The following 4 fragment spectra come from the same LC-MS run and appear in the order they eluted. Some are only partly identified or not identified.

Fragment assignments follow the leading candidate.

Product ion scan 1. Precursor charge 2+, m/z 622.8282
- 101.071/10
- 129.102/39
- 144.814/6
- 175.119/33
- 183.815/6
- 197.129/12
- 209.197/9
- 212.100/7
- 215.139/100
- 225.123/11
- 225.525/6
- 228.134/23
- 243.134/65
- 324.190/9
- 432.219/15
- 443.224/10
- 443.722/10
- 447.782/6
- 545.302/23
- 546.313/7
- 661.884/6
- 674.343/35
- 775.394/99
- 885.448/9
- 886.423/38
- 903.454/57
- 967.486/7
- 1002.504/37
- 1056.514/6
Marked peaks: 175.119 y1 +R, 432.219 y3 +QE, 545.302 y4 +I, 674.343 y5 +E, 775.394 y6 +T, 903.454 y7 +Q, 243.134 b2 +EL, 885.448 y7-H2O, 886.423 y7-NH3, 443.224 y7-H2O++, 443.722 y7-NH3++, 225.123 b2-H2O, 324.190 b3-H2O, 215.139 a2, 228.134 int VQ, 101.071 Imm-Q
Assignment: ELVQTEIQER [secure, 99%]

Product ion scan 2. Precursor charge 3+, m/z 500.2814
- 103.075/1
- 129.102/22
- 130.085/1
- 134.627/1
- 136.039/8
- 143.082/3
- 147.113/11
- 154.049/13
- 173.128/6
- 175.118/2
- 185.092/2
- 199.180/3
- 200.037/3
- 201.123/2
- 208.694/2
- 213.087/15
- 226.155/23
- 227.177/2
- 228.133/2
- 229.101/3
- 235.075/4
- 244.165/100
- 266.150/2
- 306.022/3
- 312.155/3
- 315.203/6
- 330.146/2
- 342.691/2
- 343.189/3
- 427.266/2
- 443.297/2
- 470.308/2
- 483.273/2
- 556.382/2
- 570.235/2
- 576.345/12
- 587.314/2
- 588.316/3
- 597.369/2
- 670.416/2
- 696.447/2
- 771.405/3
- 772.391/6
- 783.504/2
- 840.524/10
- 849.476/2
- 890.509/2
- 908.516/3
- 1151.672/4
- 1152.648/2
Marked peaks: 147.113 y1 +K, 244.165 y2 +P, 315.203 y3 +A, 443.297 y4 +K, 556.382 y5 +L, 670.416 y6 +N, 783.504 y7 +L, 840.524 y8 +G, 470.308 y9++ +V, 1151.672 y11 +PD, 576.345 y11++, 201.123 b2 +IS, 129.102 y1-H2O, 130.085 y1-NH3, 226.155 y2-H2O, 330.146 b3-H2O, 173.128 a2, 185.092 int PD-CO, 213.087 int PD, 228.133 int LN, 235.075 int SM[Oxidation], 312.155 int PDV, 427.266 int NLKA
Assignment: ISM[Oxidation]PDVGLNLKAPK [secure, 99%]

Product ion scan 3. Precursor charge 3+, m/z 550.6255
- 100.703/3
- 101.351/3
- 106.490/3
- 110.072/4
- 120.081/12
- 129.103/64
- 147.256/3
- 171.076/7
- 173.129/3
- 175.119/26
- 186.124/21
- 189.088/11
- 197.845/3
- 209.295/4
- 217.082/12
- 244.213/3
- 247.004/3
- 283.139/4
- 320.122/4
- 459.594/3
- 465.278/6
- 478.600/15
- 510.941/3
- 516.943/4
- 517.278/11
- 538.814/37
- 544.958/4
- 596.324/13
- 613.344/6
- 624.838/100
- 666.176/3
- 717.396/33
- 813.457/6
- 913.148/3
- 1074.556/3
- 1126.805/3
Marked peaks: 175.119 y1 +R, 465.278 y8++, 538.814 y9++ +F, 596.324 y10++ +D, 624.838 y11++ +G, 459.594 y12+++ +K, 717.396 y13++ +G, 478.600 y13+++, 516.943 y14+++ +D, 217.082 b2 +TD, 613.344 y5-NH3, 813.457 y7-NH3, 189.088 a2, 186.124 int GK, 320.122 int GDF, 120.081 Imm-F
Assignment: TDGKGDFVSLALRDR [probable, 90%]

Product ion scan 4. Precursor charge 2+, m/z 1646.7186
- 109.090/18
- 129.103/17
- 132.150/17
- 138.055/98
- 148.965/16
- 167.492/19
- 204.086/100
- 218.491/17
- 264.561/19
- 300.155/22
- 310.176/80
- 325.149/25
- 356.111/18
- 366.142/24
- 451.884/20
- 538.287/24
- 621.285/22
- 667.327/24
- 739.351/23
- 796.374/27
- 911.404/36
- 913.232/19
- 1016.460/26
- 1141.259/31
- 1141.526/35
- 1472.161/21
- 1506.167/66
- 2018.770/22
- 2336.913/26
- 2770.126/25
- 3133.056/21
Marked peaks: 310.176 y2 +YK, 538.287 y4 +EV, 667.327 y5 +E, 796.374 y6 +E, 911.404 y7 +D, 129.103 y1-H2O
Assignment: GLLGDATEEFIESLDSTTDEEEDEEEVYK [uncertain, 60%]

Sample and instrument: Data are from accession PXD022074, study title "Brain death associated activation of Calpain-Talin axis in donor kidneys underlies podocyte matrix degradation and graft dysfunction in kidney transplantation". Organism: Homo sapiens. Recorded for this sample: run type: fraction series; material: kidney cortex biopsy, pooled; fraction: gel slice 01. Protein digestion was performed with trypsin. Run on Q Exactive HF.